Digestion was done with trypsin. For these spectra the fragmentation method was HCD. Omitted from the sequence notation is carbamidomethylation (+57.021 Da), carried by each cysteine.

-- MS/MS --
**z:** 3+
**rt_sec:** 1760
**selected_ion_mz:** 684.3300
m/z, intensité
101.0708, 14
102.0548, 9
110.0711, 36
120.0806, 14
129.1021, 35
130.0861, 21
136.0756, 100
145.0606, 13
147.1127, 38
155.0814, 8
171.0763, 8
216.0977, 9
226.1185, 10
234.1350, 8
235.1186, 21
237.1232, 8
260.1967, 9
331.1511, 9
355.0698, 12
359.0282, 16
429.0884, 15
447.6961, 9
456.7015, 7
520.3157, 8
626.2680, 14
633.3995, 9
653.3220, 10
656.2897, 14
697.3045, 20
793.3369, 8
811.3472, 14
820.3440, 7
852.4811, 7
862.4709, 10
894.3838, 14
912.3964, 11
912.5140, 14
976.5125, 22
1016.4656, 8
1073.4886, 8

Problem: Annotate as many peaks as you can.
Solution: y_1+ +K = 147.1127 | y_2+ +I = 260.1967 | y_4+ +M[+15.9949]L = 520.3157 | y_5+ +I = 633.3995 | y_7+ +ND = 862.4709 | y_8+ +N = 976.5125 | b_2+ +HP = 235.1186 | b_5+ +NYN = 626.2680 | b_6+ +A = 697.3045 | b_7+ +N = 811.3472 | b_8+ +T = 912.3964 | b_8++ = 456.7015 | y_1-H2O+ = 129.1021 | y_1-NH3+ = 130.0861 | y_8-CH4SO+ = 912.5140 | b_3-H2O+ = 331.1511 | b_7-H2O+ = 793.3369 | b_8-H2O+ = 894.3838 | b_8-H2O++ = 447.6961 | internal-NT = 216.0977 | imm(H) = 110.0711 | imm(Y) = 136.0756

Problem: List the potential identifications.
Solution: {"HPNYNANTYNNDIM[+15.9949]LIK": "99%"}

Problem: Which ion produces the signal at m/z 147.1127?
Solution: The signal at m/z 147.1127 corresponds to y_1+, namely the last residue (K), charge 1+.

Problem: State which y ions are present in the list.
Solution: y1, y2, y4, y5, y7 and y8.